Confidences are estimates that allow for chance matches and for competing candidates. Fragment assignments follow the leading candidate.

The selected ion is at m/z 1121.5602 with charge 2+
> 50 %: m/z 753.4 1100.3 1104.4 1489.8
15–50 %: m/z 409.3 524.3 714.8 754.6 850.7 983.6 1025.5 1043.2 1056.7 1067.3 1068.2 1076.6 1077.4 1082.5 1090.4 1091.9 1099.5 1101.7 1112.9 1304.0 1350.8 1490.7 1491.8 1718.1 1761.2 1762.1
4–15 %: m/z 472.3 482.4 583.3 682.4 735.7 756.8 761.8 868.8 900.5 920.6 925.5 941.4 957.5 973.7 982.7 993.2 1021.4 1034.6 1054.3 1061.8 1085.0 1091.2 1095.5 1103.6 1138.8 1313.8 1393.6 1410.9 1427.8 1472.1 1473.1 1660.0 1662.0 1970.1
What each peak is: none made
Hits: unassigned

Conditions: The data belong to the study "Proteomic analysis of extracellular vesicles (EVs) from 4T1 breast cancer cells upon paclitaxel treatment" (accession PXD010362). The sample was taken from Mus musculus. Experimental condition: strain: 4T1; material: extracellular vesicles; treatment: vehicle (cremophor); time: 72 h; medium: EV-depleted medium with 5% FBS. Recorded on LTQ Orbitrap Elite. Low-resolution MS/MS; allow 0.5 m/z on fragment masses.